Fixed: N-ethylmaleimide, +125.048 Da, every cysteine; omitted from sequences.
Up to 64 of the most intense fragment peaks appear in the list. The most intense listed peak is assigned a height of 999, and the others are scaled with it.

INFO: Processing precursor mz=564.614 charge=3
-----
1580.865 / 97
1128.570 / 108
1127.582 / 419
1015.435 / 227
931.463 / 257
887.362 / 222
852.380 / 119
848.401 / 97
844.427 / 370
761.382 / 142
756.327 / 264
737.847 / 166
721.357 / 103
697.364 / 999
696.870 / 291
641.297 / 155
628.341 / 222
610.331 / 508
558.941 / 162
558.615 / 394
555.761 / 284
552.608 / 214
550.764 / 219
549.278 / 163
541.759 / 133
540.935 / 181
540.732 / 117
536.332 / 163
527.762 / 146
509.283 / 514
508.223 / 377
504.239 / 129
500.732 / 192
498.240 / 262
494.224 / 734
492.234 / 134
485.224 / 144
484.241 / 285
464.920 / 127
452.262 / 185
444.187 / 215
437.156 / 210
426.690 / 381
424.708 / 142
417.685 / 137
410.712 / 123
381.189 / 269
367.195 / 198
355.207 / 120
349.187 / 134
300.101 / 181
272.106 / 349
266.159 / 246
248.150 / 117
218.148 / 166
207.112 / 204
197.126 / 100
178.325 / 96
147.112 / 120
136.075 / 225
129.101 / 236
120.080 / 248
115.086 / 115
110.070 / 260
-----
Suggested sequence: ACHKPVSFSTGPHAK 99%
Explained intensity: 56%
Bond coverage: 13 of 14
Residues whose order the peaks leave open: P5-V6
Interpreted peaks:
* 110.070 = imm(H)
* 120.080 = imm(F)
* 129.101 = y1-H2O
* 147.112 = y1
* 197.126 = internal-PV
* 218.148 = y2
* 266.159 = internal-HK
* 272.106 = a2
* 300.101 = b2
* 349.187 = y7^2
* 355.207 = y3
* 381.189 = b6^2
* 424.708 = b7^2
* 437.156 = b3
* 452.262 = y4
* 464.920 = y13^3
* 498.240 = b8^2
* 509.283 = y5
* 540.935 = y14^3
* 541.759 = b9^2
* 558.615 = precursor-H2O^3
* 558.941 = precursor-NH3^3
* 610.331 = y6
* 628.341 = y12^2
* 696.870 = y13^2
* 697.364 = y7
* 737.847 = b13^2
* 761.382 = b6
* 844.427 = y8
* 848.401 = b7
* 931.463 = y9
* 1127.582 = y11

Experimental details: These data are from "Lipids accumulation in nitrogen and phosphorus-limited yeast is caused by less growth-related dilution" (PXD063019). Organisms in this study: Yarrowia lipolytica and Rhodotorula toruloides. Recorded for this sample: strain: IFO0880; material: cells; method: label-free data-dependent acquisition, Orbitrap Fusion Lumos. Protease: trypsin. Precursors were fragmented using HCD.